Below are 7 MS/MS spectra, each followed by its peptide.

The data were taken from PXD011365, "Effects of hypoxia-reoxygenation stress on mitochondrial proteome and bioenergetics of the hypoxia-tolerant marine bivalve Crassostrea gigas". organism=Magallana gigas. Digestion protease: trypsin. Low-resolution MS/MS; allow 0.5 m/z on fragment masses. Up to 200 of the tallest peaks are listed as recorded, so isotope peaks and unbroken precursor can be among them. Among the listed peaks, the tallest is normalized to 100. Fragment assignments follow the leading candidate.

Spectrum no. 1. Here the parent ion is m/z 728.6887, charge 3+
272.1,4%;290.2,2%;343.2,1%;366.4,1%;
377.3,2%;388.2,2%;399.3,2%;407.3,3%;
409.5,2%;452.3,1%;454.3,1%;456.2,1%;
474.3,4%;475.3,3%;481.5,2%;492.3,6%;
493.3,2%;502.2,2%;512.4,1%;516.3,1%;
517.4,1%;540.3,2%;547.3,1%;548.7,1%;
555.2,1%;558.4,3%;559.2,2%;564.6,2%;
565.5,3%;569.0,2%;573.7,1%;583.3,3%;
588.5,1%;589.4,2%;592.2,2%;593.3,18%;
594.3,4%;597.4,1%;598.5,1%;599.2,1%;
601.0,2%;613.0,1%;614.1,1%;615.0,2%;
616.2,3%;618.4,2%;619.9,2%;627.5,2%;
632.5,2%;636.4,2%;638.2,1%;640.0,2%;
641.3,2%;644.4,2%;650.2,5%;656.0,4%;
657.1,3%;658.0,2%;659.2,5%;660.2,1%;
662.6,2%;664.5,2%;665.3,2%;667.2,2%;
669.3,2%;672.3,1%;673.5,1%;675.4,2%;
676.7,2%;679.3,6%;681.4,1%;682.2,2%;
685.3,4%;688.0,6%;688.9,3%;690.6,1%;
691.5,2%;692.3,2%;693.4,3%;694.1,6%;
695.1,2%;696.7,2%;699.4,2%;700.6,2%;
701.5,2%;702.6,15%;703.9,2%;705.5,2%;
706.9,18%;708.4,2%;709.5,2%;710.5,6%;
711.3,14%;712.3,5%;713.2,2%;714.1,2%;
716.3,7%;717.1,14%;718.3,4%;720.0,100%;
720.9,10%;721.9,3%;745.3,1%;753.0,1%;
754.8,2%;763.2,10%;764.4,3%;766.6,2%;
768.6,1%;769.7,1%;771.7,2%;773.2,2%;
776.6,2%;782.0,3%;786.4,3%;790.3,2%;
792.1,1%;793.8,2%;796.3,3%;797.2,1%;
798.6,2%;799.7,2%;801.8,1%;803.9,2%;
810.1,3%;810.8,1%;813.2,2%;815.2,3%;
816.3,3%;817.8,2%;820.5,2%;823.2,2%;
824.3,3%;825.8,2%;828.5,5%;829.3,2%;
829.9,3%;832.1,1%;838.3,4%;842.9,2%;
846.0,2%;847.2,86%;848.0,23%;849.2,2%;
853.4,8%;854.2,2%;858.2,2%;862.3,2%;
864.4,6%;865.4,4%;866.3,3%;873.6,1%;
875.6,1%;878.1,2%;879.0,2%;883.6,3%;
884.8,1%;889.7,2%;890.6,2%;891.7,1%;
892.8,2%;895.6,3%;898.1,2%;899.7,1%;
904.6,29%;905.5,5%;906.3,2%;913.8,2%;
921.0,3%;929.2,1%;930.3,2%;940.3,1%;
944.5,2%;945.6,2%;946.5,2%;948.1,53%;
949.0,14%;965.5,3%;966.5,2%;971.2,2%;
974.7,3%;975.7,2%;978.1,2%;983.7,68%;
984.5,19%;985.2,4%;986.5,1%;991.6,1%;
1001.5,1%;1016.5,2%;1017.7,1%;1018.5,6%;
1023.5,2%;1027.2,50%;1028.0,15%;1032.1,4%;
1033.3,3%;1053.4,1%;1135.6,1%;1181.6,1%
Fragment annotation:
ion	m/z
y15 2+ or y7	847.2
y16 2+	904.6
y17 2+	948.1
y18 2+	983.7
y19 2+	1027.2
Ranked matches:
* MSASDPNSSIFVTDTDKQIK (prob. 85%)
Calculated monoisotopic mass: 2183.0416 Da | Precursor mass error: +1.2 ppm | Matched intensity: 29% | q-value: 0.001

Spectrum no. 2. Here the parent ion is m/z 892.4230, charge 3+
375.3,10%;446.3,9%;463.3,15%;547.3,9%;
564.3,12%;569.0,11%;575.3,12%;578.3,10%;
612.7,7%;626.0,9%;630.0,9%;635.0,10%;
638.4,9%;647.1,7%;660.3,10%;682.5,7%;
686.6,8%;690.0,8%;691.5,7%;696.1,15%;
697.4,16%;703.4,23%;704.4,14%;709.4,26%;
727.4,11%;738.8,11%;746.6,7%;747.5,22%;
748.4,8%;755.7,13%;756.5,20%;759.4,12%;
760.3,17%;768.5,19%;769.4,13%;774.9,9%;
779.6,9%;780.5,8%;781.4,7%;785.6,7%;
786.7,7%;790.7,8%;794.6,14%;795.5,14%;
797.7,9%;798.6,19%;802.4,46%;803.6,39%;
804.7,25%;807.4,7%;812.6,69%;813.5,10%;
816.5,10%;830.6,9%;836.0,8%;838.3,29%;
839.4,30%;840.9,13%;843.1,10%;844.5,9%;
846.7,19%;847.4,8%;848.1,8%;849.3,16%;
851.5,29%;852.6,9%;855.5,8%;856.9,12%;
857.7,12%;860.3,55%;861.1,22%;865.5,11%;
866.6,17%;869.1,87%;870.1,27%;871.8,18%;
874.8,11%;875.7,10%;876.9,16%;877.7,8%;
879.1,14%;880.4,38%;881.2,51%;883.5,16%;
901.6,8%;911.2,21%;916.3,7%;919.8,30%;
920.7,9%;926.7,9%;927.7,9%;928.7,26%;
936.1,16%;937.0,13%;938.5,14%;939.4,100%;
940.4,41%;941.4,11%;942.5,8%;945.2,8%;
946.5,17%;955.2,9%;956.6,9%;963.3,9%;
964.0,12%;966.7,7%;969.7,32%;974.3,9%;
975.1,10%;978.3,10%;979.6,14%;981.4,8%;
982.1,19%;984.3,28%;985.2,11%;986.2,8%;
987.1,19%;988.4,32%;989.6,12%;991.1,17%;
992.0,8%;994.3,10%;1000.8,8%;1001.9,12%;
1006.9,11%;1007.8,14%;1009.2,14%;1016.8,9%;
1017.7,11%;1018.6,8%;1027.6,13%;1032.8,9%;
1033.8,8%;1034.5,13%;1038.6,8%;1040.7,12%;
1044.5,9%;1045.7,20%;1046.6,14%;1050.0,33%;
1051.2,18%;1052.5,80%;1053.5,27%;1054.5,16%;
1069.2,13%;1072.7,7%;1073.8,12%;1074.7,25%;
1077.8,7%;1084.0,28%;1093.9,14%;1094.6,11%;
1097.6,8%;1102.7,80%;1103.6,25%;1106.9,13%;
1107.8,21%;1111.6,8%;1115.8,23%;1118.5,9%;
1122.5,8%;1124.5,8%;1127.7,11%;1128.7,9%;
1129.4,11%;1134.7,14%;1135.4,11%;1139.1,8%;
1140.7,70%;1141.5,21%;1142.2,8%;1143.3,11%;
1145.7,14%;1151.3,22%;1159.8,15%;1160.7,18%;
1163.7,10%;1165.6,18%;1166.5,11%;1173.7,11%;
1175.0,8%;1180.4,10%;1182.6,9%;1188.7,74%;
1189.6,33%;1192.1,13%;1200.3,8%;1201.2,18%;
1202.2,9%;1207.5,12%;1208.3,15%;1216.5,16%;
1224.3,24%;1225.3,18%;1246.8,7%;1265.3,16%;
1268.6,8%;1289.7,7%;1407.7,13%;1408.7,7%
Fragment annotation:
ion	m/z
y5	463.3
y6 or b14 2+	578.3
b15 2+	635.0
y7	709.4
b18 2+	812.6
y8	838.3
b19 2+	869.1
y9	939.4
y9 iso1	940.4
y18 2+	981.4
y20 2+	1045.7
y10	1052.5
y10 iso1	1053.5
y22 2+	1102.7
y11	1165.6
y11 iso1	1166.5
y24 2+	1188.7
b25 2+	1201.2
y25 2+	1224.3
b27 2+	1265.3
b15	1268.6
y13	1407.7
y13 iso1	1408.7
Ranked matches:
* GGNAGDGGGAADRVINQLLTEMDGMGAK (prob. 99%)
Calculated monoisotopic mass: 2674.2439 Da | Precursor mass error: +1.2 ppm | Matched intensity: 24% | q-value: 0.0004

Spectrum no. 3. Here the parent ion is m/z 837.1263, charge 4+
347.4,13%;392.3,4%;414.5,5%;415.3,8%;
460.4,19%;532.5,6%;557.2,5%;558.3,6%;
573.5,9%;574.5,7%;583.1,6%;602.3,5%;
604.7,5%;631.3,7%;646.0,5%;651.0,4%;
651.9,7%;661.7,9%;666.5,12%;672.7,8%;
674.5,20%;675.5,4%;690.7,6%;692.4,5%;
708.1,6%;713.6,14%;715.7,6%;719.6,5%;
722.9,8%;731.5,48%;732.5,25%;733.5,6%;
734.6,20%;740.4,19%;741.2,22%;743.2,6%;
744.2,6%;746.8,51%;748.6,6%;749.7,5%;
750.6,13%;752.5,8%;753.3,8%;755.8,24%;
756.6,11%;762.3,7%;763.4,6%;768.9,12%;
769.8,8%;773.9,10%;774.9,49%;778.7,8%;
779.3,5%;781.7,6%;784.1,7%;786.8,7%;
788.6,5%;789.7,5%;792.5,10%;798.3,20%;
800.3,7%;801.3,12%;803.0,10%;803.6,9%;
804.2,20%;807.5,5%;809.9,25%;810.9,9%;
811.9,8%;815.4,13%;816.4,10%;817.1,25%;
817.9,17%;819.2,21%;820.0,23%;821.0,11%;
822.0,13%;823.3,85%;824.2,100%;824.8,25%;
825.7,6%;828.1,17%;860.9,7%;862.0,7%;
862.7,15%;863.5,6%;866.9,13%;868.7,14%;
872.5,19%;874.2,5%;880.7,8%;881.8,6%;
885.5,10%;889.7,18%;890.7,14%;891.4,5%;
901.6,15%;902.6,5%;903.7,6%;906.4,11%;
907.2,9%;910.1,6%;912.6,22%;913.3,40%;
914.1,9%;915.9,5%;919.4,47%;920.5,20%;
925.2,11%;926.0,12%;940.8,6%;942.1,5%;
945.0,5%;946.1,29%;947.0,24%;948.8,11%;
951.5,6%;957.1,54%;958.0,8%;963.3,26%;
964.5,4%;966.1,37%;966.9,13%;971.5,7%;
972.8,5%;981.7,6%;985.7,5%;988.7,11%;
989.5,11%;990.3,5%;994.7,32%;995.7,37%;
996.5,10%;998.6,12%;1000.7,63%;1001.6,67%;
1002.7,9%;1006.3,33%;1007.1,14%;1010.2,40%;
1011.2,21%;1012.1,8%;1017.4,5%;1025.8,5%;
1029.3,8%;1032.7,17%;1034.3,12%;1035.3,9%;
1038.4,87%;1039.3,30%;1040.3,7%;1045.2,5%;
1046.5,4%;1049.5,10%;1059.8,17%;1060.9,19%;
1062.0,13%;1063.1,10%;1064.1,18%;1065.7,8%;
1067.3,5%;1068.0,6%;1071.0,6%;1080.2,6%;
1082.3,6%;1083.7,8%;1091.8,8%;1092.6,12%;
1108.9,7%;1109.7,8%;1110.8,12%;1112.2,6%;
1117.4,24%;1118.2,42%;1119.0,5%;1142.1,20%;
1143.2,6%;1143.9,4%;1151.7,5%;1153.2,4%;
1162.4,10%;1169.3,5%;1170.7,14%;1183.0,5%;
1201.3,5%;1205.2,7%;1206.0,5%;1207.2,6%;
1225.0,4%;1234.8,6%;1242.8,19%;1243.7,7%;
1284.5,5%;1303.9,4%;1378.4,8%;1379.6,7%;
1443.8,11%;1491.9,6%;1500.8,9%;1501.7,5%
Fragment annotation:
ion	m/z
y4 or y9 2+	460.4
y5	573.5
y6	674.5
y6 iso1	675.5
b6	708.1
y7	731.5
y7 iso1	732.5
y9	919.4
y9 iso1	920.5
y29 3+	1000.7
y10	1006.3
y10 iso1	1007.1
b18 2+	1034.3
b21 2+	1142.1
b22 2+	1170.7
b28 2+	1443.8
y29 2+	1500.8
Ranked matches:
* ESESC[+57.0215]DC[+57.0215]LQGFQMTHSLGGGTGSGMGTLLISK (prob. 90%)
Calculated monoisotopic mass: 3344.4781 Da | Precursor mass error: -0.6 ppm | Matched intensity: 14% | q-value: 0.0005 | Source protein: Tubulin beta chain (CGI_10010163, K1PN21)

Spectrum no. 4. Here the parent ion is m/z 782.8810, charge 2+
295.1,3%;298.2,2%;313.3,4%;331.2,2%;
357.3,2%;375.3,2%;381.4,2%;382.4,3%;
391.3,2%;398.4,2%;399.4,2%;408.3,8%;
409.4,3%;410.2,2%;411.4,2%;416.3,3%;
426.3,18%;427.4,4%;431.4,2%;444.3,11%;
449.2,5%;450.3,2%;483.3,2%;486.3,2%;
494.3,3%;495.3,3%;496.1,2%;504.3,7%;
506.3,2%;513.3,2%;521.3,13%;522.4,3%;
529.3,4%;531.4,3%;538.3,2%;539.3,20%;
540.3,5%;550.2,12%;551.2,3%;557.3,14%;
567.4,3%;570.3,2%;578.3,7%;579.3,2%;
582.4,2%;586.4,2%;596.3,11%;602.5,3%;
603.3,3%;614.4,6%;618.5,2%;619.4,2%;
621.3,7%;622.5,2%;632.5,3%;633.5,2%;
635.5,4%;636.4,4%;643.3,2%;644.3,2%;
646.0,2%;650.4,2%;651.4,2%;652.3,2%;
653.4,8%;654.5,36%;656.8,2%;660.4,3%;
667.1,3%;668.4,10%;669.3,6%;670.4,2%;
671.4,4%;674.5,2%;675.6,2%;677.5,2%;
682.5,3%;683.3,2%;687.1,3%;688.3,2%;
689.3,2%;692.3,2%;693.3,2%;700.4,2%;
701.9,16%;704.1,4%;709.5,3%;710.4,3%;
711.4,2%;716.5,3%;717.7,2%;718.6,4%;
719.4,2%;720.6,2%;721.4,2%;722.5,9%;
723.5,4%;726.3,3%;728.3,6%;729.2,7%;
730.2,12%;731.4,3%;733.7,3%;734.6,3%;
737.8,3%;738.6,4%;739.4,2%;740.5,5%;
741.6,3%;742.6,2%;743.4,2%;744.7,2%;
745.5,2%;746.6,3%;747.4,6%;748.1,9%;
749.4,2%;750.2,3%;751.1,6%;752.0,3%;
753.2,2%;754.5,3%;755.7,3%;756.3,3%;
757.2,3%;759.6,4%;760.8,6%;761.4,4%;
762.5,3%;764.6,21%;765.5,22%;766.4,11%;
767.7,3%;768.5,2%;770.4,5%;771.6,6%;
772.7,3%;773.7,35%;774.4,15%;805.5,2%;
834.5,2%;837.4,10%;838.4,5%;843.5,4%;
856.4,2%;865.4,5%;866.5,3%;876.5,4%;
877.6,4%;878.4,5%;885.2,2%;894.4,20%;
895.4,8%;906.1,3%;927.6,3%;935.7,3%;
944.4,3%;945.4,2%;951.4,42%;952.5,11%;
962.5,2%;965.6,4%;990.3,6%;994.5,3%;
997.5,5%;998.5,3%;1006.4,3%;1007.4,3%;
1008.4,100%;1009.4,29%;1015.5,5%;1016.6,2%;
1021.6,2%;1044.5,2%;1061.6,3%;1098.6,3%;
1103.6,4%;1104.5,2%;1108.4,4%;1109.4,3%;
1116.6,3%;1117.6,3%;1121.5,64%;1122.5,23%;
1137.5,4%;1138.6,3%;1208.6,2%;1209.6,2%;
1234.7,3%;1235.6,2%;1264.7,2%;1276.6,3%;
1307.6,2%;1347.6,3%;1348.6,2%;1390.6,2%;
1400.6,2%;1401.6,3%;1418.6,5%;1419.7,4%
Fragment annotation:
ion	m/z
a5	416.3
b5-H2O	426.3
b5-H2O iso1	427.4
b5	444.3
y4	449.2
a6	529.3
b6-H2O	539.3
b6-H2O iso1	540.3
y5	550.2
y5 iso1	551.2
b6	557.3
a7	586.4
b7-H2O	596.3
b7	614.4
y6	621.3
y6 iso1	622.5
b8-H2O	653.4
y14 2+	668.4
b8	671.4
b9-H2O	710.4
y7	722.5
y7 iso1	723.5
b9	728.3
precursor-H2O 2+	773.7
y8	837.4
y8 iso1	838.4
b10	843.5
y9	894.4
y9 iso1	895.4
b11	944.4
b11 iso1	945.4
y10	951.4
y10 iso1	952.5
b12-H2O	997.5
b12-H2O iso1	998.5
y11	1008.4
y11 iso1	1009.4
b12	1015.5
b12 iso1	1016.6
b13	1116.6
y12	1121.5
y12 iso1	1122.5
y13	1234.7
y13 iso1	1235.6
b14	1276.6
b15	1347.6
b15 iso1	1348.6
b16-H2O	1400.6
Ranked matches:
* GATTIIGGGDTATC[+57.0215]AAK (prob. 90%)
Calculated monoisotopic mass: 1563.7563 Da | Precursor mass error: -5.6 ppm | Matched intensity: 49% | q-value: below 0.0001

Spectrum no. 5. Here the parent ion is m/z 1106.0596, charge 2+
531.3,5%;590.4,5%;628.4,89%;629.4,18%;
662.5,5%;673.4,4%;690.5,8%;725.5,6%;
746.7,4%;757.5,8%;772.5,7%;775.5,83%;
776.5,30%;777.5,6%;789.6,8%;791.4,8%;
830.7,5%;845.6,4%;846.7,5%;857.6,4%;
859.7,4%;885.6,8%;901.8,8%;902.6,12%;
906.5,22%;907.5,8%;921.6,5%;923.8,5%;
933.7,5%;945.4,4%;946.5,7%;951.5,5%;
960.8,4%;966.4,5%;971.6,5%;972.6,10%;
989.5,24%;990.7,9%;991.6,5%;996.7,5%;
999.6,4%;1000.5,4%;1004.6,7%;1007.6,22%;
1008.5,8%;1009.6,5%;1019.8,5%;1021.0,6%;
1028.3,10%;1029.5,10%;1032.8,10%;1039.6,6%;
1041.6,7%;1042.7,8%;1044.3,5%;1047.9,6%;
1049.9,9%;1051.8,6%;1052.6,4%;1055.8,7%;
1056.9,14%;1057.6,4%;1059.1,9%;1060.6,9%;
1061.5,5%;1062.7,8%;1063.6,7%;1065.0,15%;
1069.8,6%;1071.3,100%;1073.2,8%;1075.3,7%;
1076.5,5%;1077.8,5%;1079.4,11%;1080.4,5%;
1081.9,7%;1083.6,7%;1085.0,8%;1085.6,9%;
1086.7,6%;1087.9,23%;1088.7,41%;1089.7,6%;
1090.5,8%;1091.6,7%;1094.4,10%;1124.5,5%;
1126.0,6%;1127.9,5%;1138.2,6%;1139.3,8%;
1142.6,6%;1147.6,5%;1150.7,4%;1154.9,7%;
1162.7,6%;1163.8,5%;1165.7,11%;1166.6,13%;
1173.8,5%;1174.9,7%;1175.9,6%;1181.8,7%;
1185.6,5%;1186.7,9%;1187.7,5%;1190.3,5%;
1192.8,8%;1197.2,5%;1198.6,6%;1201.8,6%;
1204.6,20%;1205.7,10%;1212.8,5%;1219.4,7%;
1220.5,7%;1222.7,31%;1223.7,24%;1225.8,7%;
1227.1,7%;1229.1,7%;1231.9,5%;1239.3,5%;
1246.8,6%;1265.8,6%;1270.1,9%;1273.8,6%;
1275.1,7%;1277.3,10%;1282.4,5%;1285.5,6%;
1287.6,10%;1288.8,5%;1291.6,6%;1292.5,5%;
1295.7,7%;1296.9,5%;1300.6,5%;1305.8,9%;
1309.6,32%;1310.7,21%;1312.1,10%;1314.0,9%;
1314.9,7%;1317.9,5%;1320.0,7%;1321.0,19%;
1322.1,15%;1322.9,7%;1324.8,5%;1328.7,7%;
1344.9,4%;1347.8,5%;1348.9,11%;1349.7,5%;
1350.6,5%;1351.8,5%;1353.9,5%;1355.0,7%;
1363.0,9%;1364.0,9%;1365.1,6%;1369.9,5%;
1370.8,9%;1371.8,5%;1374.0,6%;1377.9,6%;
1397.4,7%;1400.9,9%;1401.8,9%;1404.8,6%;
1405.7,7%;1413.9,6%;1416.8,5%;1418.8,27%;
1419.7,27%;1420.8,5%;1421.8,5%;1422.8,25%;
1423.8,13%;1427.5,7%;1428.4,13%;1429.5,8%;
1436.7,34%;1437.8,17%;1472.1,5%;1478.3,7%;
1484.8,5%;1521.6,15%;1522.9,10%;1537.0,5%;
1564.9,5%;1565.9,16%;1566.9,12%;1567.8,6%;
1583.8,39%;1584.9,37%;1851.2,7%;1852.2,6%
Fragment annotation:
ion	m/z
y5	531.3
y6	628.4
y6 iso1	629.4
b6-NH3	673.4
b6	690.5
y7-H2O	757.5
b7-NH3	772.5
y7	775.5
y7 iso1	776.5
b8-NH3	885.6
b8	902.6
y8	906.5
y8 iso1	907.5
b9-H2O	971.6
b9-NH3	972.6
b9 or y9-H2O	989.5
y9	1007.6
y9 iso1	1008.5
b10-NH3	1029.5
b11-H2O	1085.6
y10-H2O	1090.5
y11-H2O	1147.6
y11	1165.7
b12-H2O	1186.7
b12	1204.6
b12 iso1	1205.7
y12	1222.7
y12 iso1	1223.7
b13	1305.8
y13	1309.6
y13 iso1	1310.7
y14-NH3	1405.7
b14-H2O	1418.8
b14-NH3	1419.7
b14-NH3 iso1	1420.8
y14	1422.8
y14 iso1	1423.8
b14	1436.7
b14 iso1	1437.8
b15-H2O	1565.9
b15-H2O iso1	1566.9
b15	1583.8
b15 iso1	1584.9
Ranked matches:
* DLYANIVLSGGTTMFPGIADR (prob. 90%)
Calculated monoisotopic mass: 2210.1042 Da | Precursor mass error: +0.2 ppm | Matched intensity: 41% | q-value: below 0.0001

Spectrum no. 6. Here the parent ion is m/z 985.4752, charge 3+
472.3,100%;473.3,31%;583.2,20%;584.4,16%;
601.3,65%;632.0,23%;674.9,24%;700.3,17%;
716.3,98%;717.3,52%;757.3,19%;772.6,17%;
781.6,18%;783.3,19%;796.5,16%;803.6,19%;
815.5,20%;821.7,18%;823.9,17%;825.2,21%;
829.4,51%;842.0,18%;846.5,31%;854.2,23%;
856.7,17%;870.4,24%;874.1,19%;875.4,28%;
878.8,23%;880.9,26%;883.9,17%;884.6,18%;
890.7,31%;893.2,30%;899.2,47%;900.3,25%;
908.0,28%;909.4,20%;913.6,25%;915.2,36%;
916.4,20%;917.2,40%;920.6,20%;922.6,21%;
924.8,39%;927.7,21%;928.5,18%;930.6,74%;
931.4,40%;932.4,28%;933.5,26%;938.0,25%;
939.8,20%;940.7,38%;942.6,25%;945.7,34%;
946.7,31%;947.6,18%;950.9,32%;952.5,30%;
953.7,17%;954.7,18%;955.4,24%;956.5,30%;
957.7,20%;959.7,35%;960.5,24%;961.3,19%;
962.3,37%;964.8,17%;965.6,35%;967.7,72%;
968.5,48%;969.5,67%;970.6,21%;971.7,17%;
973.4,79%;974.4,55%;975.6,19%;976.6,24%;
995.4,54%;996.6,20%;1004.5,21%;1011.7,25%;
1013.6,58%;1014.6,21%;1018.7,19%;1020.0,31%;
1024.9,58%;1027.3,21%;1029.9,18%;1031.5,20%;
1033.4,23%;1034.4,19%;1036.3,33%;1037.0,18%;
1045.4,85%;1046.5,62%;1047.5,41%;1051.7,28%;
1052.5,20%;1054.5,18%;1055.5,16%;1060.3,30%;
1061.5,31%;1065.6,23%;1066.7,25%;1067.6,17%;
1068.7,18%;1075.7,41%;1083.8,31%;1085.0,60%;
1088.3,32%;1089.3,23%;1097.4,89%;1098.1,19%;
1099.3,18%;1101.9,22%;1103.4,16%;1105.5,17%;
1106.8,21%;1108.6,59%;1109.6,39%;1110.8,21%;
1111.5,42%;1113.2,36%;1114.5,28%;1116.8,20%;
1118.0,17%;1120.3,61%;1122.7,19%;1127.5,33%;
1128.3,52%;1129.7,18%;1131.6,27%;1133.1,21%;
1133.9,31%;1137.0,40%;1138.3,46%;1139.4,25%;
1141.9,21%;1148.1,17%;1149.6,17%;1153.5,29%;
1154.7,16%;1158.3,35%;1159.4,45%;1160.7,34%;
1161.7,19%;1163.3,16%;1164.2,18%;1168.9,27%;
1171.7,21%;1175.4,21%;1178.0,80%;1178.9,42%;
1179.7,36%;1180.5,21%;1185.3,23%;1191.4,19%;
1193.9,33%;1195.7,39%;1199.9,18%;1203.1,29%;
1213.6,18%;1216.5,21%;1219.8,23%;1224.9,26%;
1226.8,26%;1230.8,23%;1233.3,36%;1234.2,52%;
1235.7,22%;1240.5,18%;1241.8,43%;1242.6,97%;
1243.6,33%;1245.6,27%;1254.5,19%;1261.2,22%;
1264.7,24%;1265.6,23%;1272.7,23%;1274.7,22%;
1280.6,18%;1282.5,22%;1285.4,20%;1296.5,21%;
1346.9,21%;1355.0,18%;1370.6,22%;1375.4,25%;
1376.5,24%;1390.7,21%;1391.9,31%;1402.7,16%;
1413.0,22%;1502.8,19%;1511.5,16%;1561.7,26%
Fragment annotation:
ion	m/z
y4	472.3
y4 iso1	473.3
y5	601.3
y6	716.3
y6 iso1	717.3
y13 2+	781.6
y7	829.4
b14 2+	842.0
b15 2+ or y23 3+	899.2
y8	930.6
y8 iso1	931.4
b8	995.4
b8 iso1	996.6
y18 2+	1037.0
y9	1045.4
y9 iso1	1046.5
b9	1108.6
b9 iso1	1109.6
b19 2+	1120.3
y10	1158.3
b20 2+	1178.0
y21 2+	1226.8
y11	1272.7
b11	1280.6
b24 2+	1390.7
y13	1561.7
Ranked matches:
* YPNKYESIIATLC[+57.0215]ENLDTLDEPEAR (prob. 99%)
Calculated monoisotopic mass: 2953.4015 Da | Precursor mass error: +0.8 ppm | Matched intensity: 20% | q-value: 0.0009

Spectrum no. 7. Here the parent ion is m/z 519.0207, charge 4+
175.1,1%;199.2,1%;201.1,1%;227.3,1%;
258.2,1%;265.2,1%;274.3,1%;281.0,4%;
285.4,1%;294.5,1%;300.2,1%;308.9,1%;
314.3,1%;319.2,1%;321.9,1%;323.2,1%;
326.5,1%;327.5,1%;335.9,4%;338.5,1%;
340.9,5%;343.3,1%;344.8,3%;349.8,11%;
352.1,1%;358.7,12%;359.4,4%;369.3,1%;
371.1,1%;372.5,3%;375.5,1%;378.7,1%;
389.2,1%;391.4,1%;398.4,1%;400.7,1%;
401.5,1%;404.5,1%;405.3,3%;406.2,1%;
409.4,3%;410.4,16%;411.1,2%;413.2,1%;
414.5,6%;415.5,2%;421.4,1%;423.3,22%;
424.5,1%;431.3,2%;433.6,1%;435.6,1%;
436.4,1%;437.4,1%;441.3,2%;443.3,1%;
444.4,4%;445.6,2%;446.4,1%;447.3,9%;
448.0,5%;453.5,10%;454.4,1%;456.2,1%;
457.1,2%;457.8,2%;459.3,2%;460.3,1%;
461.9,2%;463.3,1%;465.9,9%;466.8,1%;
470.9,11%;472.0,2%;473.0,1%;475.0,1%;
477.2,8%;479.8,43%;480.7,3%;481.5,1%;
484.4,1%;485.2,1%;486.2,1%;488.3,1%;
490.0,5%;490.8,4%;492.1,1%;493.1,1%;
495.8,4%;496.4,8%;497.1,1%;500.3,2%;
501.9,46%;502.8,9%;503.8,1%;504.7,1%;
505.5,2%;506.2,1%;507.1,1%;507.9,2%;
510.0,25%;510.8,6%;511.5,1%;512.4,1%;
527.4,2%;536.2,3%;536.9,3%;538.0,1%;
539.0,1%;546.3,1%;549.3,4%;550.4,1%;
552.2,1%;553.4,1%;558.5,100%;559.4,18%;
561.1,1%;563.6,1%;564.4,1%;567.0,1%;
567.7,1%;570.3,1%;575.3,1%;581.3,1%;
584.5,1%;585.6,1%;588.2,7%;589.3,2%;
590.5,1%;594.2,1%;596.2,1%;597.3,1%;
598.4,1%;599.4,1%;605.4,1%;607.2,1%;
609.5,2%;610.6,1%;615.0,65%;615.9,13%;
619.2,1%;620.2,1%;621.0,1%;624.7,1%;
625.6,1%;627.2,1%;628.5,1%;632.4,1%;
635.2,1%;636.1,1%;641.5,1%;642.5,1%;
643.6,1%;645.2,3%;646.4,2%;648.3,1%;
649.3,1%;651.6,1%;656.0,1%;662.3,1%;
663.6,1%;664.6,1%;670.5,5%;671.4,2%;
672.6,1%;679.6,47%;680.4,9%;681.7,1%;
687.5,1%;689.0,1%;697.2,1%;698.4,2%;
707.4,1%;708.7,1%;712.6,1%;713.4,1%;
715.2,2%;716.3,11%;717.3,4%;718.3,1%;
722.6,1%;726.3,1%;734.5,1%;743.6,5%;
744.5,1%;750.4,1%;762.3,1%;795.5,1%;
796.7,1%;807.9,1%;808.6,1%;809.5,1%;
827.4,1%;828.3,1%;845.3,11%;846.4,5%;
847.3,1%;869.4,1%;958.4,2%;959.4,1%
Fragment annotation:
ion	m/z
b7-H2O 2+	349.8
b7 2+	358.7
y11 3+	410.4
b8 2+	423.3
y12 3+	453.5
b9-H2O 2+ or y13-H2O 3+	470.9
y13 3+	477.2
b9 2+	479.8
y9 2+	501.9
y10 2+	558.5
b5	588.2
b5 iso1	589.3
y11 2+	615.0
b6	645.2
y12 2+	679.6
b7	716.3
b7 iso1	717.3
y14 2+	743.6
b8	845.3
b8 iso1	846.4
b9	958.4
b9 iso1	959.4
Ranked matches:
* GHYTEGAELIDSALDVVRK (prob. 99%)
Calculated monoisotopic mass: 2072.0538 Da | Precursor mass error: -0.1 ppm | Matched intensity: 59% | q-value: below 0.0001